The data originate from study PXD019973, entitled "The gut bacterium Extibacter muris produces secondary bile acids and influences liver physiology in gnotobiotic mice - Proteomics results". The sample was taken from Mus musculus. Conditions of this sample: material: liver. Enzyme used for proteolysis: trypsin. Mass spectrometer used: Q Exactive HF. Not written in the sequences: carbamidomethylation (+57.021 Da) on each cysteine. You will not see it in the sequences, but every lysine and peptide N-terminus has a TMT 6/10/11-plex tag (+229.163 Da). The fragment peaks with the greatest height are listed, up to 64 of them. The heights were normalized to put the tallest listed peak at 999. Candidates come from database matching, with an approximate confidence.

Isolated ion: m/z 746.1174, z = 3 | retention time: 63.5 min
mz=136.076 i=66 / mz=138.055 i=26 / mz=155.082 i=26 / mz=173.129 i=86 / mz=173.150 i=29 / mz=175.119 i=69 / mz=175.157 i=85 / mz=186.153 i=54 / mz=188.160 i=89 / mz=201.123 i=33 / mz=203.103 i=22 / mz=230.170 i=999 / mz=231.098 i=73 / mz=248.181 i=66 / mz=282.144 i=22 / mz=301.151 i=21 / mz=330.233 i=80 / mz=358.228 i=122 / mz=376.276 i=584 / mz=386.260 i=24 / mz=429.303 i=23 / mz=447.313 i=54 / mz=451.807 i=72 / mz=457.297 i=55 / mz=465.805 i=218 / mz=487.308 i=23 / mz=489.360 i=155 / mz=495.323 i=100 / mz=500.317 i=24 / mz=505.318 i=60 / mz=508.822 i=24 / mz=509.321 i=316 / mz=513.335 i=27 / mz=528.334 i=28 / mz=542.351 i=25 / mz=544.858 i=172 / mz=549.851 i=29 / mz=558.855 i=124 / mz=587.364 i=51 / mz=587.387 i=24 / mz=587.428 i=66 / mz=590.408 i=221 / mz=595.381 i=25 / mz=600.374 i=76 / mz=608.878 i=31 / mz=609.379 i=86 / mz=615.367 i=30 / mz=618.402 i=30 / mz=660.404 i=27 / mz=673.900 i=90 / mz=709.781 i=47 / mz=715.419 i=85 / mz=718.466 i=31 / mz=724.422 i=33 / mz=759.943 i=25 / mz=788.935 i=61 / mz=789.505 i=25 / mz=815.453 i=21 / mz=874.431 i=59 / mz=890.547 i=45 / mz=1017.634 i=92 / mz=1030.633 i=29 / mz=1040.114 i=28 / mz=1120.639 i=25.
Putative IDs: {"KITESVTETAQTIK": "99%"}
Elemental formula: C90[13C]12H177N20[15N]3O31
Calculated monoisotopic mass: 2235.3294 Da
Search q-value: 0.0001
Source protein: Synapse-associated protein 1 (Syap1, Q9D5V6)
Residues: 85-98
Taxon: Mus musculus
Precursor neutral mass: 2235.330 Da
Fragment matches: internal-VT-28 (173.13) | internal-VT (201.12) | internal-TE-28 (203.10) | cleaved tag (230.17) | internal-TE (231.10) | internal-TAQ (301.15) | y1 (376.28) | b4-17^2 (457.30) | b4^2 (465.81) | y2 (489.36) | b5-18^2 (500.32) | b5^2 (509.32) | b6-18^2 (549.85) | b6^2 (558.86) | b1 (587.43) | y3 (590.41) | b7-18^2 (600.37) | b7^2 (609.38) | b8^2 (673.90) | b9-18^2 (715.42) | y4 (718.47) | b9^2 (724.42) | b10^2 (759.94) | y5 (789.51) | b11-17^2 (815.45) | y6 (890.55) | b5 (1017.63) | y8 (1120.64)